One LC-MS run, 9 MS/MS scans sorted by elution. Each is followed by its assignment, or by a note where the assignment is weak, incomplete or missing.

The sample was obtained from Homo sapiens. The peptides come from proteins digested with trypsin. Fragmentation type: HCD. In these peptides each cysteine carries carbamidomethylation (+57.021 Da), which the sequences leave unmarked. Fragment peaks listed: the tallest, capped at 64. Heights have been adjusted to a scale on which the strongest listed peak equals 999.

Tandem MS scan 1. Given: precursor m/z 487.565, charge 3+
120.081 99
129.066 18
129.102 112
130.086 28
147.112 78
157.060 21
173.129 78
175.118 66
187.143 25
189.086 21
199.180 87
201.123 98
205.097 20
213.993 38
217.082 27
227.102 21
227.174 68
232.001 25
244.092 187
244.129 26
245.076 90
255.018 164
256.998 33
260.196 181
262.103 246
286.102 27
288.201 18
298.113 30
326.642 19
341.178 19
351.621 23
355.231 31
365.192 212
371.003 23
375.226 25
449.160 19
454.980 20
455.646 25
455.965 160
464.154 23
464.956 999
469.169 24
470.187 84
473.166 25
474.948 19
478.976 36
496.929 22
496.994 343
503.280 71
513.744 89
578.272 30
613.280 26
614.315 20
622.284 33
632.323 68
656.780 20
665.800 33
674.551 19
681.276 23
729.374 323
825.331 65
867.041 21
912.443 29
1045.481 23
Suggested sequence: ISSENSNPEQDLK, almost certain
Neutral mass: 1459.673 Da; Order taken from the database: I1-S2, S3-N7
Marked peaks:
729.374: y6
365.192: y6(2+)
260.196: y2
129.102: y1-H2O
201.123: b2
513.744: y9-H2O(2+)
470.187: internal PEQD
147.112: y1
173.129: a2
503.280: y4
632.323: y5
578.272: y10-H2O(2+)
912.443: y8-H2O
130.086: y1-NH3
375.226: y3
614.315: y5-H2O

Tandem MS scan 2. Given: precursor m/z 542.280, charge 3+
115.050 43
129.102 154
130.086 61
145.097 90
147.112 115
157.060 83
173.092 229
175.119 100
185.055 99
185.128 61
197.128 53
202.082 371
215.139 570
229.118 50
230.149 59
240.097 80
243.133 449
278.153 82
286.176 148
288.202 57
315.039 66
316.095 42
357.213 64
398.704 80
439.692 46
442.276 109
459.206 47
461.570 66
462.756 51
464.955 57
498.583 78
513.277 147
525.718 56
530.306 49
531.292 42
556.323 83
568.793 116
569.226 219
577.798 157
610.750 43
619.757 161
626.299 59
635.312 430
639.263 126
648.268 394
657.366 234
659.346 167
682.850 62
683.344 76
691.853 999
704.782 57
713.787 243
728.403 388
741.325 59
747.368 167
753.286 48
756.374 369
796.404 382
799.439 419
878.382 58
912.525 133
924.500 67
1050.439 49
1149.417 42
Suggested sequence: LELDETKHQ(deam)NQLR, about even; else LELDETKHQNQ(deam)LR, less likely; else LELDETKHQN(deam)QLR, less likely
Too few site-determining ions to place the modification firmly.
Neutral mass: 1623.818 Da
Marked peaks, taking the likeliest candidate:
691.853: y11(2+)
215.139: a2
243.133: b2
635.312: y10(2+)
796.404: y6
756.374: y12(2+)
747.368: y12-H2O(2+)
659.346: y5
577.798: y9(2+)
513.277: y8(2+)
568.793: y9-H2O(2+)
175.119: y1
398.704: y6(2+)
683.344: y11-NH3(2+)
924.500: y7
461.570: y11(3+)
682.850: y11-H2O(2+)
230.149: internal TK
288.202: y2
462.756: y7(2+)
229.118: internal LD
530.306: y4
459.206: internal LDET
Apparently also in the isolation window: TALAATNPAVR, 2+, precursor 542.81. Ions: b2 173.092, b3 286.176, b4 357.213, y4 442.276, y5 556.323, y6 657.366, y7 728.403, y8 799.439, y9 912.525

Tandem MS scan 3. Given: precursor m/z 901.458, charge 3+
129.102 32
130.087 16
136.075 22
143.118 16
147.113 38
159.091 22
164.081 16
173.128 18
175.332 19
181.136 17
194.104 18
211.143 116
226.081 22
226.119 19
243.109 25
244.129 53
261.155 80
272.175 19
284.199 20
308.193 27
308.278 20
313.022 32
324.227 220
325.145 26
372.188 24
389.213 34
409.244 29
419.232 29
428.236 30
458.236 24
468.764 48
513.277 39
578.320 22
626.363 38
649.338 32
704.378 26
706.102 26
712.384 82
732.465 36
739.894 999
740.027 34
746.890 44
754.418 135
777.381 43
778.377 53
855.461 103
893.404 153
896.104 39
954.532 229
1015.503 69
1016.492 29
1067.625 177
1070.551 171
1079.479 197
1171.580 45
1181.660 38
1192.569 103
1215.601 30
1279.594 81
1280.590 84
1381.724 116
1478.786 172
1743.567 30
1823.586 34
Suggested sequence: REVQLQTVINNQSLWDEM(ox)LQNK, almost certain
Species: Homo sapiens; Neutral mass: 2701.352 Da; Order taken from the database: R1-Q4, N11-Q12, M18-L19
Marked peaks:
954.532: b8
1079.479: y8
1067.625: b9
893.404: y7
754.418: b6
855.461: b7
1192.569: y9
1280.590: y10 13C
712.384: b12(2+)
1279.594: y10
261.155: y2
244.129: y2-NH3
778.377: y6
468.764: b8-H2O(2+)
746.890: b13-H2O(2+)
513.277: b4
1181.660: b10
147.113: y1
626.363: b5
389.213: y3
649.338: y5
129.102: y1-H2O
1215.601: y10-CH4SO
428.236: b7(2+)
419.232: b7-H2O(2+)
243.109: internal NQ
372.188: y3-NH3
159.091: W immonium
130.087: y1-NH3

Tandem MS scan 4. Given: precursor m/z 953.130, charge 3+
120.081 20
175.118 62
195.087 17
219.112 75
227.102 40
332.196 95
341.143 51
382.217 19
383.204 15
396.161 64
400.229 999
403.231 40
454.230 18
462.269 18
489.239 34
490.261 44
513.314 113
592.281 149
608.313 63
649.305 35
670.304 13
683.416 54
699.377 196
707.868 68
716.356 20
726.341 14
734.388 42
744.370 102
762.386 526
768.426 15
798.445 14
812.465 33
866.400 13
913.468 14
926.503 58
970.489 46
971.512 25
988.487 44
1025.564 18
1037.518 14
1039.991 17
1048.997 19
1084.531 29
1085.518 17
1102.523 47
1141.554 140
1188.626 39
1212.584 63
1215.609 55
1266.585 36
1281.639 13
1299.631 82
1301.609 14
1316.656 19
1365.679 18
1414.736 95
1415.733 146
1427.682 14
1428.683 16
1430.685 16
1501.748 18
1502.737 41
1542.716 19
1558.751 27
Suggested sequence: HGSNPVGLPENLTNGASAGNGDDGLIPQR, almost certain
Neutral mass: 2856.368 Da; Order taken from the database: H1-G2, S3-N4, P5-V6, P9-E10, G24-L25, P27-Q28
Marked peaks:
400.229: y3
762.386: b8
592.281: b6
1141.554: y11
513.314: y4
744.370: b15(2+)
1299.631: y13
396.161: b4
608.313: b12(2+)
1212.584: y12
175.118: y1
1215.609: b12
683.416: y6
341.143: internal PEN
1102.523: b11
970.489: y9
988.487: b10
734.388: a8
227.102: internal PE
649.305: b7
1084.531: y10
1558.751: b16
382.217: y3-H2O
1316.656: b13
454.230: internal LPEN
195.087: b2
1039.991: y21-NH3(2+)
1428.683: y15 13C
1430.685: b14
383.204: y3-NH3
798.445: y7
1427.682: y15
913.468: y8

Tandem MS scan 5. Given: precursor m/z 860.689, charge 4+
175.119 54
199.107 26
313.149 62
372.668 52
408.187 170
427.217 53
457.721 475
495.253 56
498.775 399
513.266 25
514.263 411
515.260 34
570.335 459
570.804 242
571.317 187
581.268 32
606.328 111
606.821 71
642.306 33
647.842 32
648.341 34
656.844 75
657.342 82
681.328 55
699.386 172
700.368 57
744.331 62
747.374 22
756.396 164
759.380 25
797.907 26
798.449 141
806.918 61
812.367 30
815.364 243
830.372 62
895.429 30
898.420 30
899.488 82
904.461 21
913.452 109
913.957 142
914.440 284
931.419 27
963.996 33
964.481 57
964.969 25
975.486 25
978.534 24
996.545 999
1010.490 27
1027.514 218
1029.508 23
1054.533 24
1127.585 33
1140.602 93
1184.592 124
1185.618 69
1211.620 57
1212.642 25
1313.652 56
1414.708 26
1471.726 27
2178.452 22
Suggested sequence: (ac)-QGSPNGYAVLLATQATPSGLGTEGMPTVEPGLQR, highly likely
Species: Homo sapiens; Neutral mass: 3438.727 Da; Order taken from the database: Q1-L10, L11-A15, P17-L20, P30-Q33
Marked peaks:
996.545: y9
570.335: y5
498.775: y9(2+)
699.386: y6
913.957: y18(2+) 13C
798.449: y7
1184.592: y11
913.452: y18(2+)
899.488: y8
657.342: y12(2+)
1313.652: y12
175.119: y1
427.217: internal PTVE
1127.585: y10
963.996: y19(2+)
898.420: b9-H2O
1471.726: y14
1414.708: y13
199.107: internal TP
513.266: internal PSGLGT
978.534: y9-H2O
1054.533: y21-H2O(2+)
1029.508: b10
904.461: y18-H2O(2+)

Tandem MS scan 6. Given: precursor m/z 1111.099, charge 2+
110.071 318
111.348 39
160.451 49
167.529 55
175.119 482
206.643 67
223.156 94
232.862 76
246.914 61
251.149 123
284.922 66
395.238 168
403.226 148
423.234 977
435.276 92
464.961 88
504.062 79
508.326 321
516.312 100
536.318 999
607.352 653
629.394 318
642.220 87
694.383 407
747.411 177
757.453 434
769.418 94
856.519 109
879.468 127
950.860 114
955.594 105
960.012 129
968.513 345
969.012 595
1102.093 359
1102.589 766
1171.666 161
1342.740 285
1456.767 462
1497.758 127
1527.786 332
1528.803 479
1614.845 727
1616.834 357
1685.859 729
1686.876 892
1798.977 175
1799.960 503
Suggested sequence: TALHLASANGNSEVVQLLLDR, almost certain
Neutral mass: 2220.183 Da; Order taken from the database: T1-L3, G10-N11, S12-E13, L19-D20
Marked peaks:
536.318: b5
423.234: b4
1686.876: y16 13C
1102.589: parent-NH3(2+)
1685.859: y16
1614.845: y15
607.352: b6
969.012: y18(2+) 13C
175.119: y1
1456.767: y13
757.453: y6
694.383: b7
1102.093: parent-H2O(2+)
968.513: y18(2+)
1527.786: y14
508.326: a5
629.394: y5
110.071: H immonium
1342.740: y12
747.411: b8-H2O
1798.977: y17
395.238: a4
1171.666: y10
403.226: y3
960.012: y18-NH3(2+)
879.468: b9
251.149: internal LH
856.519: y7
955.594: y8
516.312: y4
223.156: internal LH-CO

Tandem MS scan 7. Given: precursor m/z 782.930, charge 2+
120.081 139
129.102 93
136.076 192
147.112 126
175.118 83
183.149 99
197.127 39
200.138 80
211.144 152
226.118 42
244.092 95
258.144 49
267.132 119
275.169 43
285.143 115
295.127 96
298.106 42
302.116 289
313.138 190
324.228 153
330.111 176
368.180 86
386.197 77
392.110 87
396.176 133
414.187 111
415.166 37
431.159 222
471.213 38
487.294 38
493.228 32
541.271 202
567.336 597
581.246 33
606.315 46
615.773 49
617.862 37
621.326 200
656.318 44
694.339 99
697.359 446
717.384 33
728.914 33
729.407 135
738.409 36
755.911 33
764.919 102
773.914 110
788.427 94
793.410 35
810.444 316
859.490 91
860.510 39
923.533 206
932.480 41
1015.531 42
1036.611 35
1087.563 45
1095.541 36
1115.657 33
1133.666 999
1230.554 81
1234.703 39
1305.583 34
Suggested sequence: CGLTPLLLGVHEQK, almost certain
Neutral mass: 1563.845 Da; Order taken from the database: C1-L3, G9-V10, H11-E12
Marked peaks:
1133.666: y10
567.336: y10(2+)
697.359: y6
810.444: y7
923.533: y8
541.271: y4
324.228: internal PLL
211.144: internal PL
147.112: y1
773.914: parent-H2O(2+)
183.149: internal PL-CO
129.102: y1-H2O
258.144: y2-NH3
275.169: y2
1234.703: y11
617.862: y11(2+)
793.410: y7-NH3
1036.611: y9
1115.657: y10-H2O

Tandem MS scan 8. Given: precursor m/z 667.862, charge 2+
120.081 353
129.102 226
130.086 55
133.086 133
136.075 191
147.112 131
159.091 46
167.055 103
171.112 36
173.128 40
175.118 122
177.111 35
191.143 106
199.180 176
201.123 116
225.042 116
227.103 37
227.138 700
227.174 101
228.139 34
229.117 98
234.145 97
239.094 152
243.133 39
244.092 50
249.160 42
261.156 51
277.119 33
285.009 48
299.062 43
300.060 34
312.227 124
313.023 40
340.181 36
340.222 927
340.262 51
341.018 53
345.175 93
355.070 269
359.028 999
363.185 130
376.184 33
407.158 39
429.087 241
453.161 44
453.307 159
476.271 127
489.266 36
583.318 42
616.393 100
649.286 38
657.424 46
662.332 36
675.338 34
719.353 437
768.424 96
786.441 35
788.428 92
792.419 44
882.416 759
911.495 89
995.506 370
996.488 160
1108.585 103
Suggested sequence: (ac)-ALLLYGADIESK, almost certain
Neutral mass: 1333.709 Da; Order taken from the database: A1-L2, A7-D8
Marked peaks:
340.222: b3
882.416: y8
227.138: b2
719.353: y7
995.506: y9
129.102: y1-H2O
136.075: Y immonium
199.180: internal LL-CO
453.307: b4
147.112: y1
363.185: y3
476.271: y4
312.227: a3
201.123: internal DI-CO
1108.585: y10
227.174: internal LL
229.117: internal DI
234.145: y2
345.175: y3-H2O
130.086: y1-NH3
244.092: internal GAD
243.133: internal IE
662.332: y6

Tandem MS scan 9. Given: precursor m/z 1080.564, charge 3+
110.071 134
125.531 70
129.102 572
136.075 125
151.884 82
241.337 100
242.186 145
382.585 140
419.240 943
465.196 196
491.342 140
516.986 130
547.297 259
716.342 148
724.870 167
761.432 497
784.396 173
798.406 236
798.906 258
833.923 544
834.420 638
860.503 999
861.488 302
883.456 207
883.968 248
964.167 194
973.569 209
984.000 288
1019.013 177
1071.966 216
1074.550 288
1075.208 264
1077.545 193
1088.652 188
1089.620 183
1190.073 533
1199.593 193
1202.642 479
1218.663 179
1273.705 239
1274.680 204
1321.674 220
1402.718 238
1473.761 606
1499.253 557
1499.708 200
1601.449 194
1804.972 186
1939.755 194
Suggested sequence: LKNELNEDEILHFAVAEADNIVTLQPFR at M+1, highly likely
Species: Homo sapiens; Neutral mass: 3238.670 Da (M+1 peak); Order taken from the database: L1-K2, N3-H12, D19-N20, T23-L24, P26-R28
Marked peaks:
860.503: y7
419.240: y3
834.420: b14(2+) 13C
1473.761: y13
1499.253: y26(2+)
833.923: b14(2+)
1190.073: b21(2+)
761.432: y6
1202.642: y10
1074.550: parent-NH3(3+)
547.297: y4
798.906: b13(2+) 13C
1273.705: y11
1402.718: y12
798.406: b13(2+)
973.569: y8
883.456: b15(2+)
1019.013: b18(2+)
724.870: b12(2+)
242.186: b2
110.071: H immonium